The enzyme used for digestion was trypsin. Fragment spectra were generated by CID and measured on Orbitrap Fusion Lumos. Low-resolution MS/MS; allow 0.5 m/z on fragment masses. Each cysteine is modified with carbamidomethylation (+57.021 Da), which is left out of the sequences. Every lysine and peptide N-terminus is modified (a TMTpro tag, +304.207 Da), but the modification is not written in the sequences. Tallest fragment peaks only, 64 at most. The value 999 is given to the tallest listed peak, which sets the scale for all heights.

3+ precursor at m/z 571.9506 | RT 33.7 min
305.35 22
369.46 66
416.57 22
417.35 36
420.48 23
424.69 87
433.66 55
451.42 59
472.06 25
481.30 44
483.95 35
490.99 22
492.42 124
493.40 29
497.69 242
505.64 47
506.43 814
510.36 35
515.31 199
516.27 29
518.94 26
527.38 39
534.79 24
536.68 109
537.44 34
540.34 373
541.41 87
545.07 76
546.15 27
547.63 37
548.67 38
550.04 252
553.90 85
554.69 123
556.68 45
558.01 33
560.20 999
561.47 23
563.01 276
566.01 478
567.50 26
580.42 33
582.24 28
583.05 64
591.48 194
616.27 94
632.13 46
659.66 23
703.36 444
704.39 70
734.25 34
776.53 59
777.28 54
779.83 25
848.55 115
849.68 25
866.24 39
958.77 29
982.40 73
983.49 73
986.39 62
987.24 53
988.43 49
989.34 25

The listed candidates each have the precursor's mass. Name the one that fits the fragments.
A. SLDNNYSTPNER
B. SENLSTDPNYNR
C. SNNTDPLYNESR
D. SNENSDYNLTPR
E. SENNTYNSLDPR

SLDNNYSTPNER, listed as A.

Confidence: 0.99
Marked peaks:
515.31: y4
616.27: y5
703.36: y6
848.55: b5
506.43: b6^2+
550.04: b7^2+
591.48: b8-18^2+
424.69: y7-18^2+ or b5^2+
566.01: parent-18^3+
516.27: y4 M+1
704.39: y6 M+1
849.68: b5 M+1